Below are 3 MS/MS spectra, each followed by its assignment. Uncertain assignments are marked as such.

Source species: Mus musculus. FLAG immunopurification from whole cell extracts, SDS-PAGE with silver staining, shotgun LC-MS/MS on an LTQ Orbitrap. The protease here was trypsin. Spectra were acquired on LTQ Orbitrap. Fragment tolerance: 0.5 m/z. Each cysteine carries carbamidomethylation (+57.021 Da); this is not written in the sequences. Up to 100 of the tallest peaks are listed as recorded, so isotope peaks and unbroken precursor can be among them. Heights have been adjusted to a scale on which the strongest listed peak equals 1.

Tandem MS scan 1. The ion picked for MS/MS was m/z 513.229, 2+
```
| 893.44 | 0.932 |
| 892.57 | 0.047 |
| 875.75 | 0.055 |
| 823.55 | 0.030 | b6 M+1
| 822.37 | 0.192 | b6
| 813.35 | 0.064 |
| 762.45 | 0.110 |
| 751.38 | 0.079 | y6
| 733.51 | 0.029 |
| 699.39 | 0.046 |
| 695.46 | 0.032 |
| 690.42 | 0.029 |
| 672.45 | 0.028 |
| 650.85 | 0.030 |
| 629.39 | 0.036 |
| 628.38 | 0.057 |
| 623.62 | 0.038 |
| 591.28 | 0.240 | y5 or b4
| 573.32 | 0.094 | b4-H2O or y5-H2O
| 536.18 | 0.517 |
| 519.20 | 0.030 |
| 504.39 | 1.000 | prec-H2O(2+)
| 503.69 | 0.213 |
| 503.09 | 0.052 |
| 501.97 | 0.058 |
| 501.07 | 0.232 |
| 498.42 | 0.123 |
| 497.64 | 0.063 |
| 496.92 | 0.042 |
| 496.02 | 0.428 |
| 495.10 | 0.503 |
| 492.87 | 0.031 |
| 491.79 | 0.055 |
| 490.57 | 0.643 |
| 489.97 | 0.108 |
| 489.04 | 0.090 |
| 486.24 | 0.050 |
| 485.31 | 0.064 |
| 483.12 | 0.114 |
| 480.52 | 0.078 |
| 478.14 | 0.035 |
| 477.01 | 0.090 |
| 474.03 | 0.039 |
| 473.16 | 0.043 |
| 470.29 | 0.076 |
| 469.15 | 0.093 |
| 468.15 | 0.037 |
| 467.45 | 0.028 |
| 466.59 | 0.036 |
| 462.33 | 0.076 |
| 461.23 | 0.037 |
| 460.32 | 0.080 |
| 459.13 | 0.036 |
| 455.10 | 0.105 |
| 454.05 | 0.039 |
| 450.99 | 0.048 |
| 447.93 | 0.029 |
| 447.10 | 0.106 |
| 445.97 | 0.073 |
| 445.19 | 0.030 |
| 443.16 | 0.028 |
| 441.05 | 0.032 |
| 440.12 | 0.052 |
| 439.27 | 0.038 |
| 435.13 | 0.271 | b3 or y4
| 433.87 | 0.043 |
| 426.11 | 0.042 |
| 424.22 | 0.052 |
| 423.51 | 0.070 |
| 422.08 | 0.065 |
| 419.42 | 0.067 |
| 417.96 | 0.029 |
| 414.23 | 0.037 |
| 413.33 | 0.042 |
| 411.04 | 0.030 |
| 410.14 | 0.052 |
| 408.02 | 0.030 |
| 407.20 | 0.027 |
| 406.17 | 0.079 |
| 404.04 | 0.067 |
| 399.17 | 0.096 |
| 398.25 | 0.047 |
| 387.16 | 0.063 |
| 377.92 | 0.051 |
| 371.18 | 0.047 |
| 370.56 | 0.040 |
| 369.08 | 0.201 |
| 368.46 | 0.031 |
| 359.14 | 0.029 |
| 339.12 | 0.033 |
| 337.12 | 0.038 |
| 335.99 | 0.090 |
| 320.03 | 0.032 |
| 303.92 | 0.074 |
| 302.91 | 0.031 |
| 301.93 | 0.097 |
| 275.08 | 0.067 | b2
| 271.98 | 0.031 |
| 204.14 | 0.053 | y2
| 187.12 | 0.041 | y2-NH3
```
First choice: HHCRACGK, tentative, 50%

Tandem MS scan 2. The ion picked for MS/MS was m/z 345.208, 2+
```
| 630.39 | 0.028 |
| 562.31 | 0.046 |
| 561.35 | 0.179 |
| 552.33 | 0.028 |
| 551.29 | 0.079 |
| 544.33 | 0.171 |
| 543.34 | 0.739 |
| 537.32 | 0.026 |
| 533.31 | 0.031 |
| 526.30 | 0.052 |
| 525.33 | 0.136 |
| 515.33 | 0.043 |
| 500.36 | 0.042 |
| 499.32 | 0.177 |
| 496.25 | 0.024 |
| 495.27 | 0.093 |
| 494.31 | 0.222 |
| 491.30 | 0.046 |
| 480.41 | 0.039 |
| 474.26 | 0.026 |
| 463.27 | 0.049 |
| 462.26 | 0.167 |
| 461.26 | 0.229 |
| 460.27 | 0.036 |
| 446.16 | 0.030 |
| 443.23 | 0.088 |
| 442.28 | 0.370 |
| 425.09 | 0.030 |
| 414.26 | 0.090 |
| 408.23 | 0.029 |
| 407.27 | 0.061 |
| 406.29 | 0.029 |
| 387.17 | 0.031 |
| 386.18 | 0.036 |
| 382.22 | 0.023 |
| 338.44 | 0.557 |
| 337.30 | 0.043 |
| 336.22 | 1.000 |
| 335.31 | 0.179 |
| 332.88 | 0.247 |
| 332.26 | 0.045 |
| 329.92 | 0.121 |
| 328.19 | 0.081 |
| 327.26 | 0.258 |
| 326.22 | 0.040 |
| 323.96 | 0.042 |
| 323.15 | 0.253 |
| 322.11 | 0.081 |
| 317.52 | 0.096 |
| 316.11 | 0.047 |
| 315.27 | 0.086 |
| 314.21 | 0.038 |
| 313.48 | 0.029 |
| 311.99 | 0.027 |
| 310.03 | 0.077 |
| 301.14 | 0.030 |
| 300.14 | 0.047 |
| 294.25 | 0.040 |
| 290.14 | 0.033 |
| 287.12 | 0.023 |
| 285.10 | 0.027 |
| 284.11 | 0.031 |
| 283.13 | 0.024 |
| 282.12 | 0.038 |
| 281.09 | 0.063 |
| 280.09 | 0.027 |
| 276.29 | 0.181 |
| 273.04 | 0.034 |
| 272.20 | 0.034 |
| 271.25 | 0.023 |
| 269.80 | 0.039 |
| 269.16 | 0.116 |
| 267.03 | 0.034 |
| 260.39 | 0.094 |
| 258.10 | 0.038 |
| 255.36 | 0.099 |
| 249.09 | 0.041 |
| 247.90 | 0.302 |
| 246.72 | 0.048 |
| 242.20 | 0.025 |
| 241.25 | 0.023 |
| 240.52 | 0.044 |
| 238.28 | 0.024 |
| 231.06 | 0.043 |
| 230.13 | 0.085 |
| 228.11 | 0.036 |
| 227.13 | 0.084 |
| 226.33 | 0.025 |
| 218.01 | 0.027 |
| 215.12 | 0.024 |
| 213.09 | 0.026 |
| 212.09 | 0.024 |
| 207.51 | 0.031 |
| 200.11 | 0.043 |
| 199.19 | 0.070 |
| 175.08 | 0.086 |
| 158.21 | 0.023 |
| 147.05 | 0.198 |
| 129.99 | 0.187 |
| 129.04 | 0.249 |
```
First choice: no peptide assigned

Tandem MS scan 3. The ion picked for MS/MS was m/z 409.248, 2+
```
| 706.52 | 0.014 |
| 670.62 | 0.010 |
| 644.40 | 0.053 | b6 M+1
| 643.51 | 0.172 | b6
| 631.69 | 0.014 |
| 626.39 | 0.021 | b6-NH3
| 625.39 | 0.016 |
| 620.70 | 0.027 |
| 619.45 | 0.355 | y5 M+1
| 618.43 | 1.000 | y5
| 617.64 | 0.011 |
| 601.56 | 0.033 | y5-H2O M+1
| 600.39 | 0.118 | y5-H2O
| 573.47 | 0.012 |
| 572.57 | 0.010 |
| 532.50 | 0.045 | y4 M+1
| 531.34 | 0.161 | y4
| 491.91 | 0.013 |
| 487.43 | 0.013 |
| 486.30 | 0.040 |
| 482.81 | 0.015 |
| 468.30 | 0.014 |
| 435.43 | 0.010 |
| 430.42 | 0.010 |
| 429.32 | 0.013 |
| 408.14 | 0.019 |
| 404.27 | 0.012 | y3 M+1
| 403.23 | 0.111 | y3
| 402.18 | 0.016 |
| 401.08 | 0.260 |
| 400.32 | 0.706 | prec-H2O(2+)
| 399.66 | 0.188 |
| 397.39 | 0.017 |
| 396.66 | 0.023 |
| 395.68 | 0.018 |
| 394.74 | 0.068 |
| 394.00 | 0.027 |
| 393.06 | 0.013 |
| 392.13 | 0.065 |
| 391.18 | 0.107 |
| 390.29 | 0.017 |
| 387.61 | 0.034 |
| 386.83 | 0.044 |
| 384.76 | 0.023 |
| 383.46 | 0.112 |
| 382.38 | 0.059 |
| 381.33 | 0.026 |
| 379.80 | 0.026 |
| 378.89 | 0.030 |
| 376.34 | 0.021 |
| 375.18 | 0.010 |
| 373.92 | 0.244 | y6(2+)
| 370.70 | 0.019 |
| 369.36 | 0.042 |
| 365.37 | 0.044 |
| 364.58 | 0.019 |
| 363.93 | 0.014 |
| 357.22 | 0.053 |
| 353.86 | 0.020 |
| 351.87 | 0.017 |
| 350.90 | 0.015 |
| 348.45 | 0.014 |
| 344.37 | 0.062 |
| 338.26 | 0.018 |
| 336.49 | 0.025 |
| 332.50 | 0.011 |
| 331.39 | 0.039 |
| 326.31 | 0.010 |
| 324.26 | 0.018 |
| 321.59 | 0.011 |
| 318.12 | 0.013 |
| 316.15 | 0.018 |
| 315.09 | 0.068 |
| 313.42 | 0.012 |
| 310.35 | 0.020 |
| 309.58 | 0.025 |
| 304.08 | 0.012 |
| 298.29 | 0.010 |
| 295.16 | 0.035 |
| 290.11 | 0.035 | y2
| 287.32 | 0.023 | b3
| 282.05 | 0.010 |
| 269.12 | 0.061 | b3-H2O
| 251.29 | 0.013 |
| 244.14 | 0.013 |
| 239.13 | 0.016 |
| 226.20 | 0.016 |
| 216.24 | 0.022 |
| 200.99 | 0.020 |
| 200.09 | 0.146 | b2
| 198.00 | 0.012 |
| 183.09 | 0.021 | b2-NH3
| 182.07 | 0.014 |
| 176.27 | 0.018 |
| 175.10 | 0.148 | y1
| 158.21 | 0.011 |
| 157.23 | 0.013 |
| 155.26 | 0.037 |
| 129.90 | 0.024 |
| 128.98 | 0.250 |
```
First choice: AKSKLDR, fairly confident, 95%